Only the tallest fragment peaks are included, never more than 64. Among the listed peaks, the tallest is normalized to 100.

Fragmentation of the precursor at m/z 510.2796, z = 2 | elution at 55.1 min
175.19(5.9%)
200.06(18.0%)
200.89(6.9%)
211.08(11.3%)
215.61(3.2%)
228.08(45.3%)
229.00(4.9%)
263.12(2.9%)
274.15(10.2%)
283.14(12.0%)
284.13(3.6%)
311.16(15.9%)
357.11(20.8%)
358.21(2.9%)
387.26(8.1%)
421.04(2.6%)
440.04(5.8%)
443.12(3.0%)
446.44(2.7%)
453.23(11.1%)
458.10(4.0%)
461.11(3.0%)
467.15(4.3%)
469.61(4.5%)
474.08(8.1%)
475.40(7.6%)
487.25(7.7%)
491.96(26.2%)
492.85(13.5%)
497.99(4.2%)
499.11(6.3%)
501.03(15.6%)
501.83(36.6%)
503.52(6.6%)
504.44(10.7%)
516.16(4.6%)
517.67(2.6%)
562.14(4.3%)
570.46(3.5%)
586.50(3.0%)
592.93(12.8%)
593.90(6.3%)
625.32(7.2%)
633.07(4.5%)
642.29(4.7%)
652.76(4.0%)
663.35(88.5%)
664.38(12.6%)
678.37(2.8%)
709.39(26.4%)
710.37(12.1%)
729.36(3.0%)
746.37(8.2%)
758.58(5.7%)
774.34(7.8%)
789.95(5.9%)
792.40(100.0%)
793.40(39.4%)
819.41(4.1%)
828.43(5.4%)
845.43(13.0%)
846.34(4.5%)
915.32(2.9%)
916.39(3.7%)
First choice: NLEFELVR - 99%
Molecular formula: C46H74N12O14 | Error: -0.1 ppm | Matched intensity: 56% | Cleavages seen: 6 of 7 | Neutral mass: 1018.545 Da | Stretches of unproven order: F4-E5
Ion assignments: y6 = 792.40; y5 = 663.35; b2 = 228.08; y6 isotope = 793.40; b3 = 357.11; a2 = 200.06; b7 = 845.43; y5 isotope = 664.38; b2-17 = 211.08; y7(2+) = 453.23; y2 = 274.15; b6 = 746.37; y3 = 387.26; y6-18 = 774.34; b4-17 = 487.25; y1 = 175.19; b7-17 = 828.43; b7 isotope = 846.34; b6-17 = 729.36; b3 isotope = 358.21

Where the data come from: Enzyme used for proteolysis: trypsin. Fragmented by CID. Fragment m/z values are accurate only to about 0.5.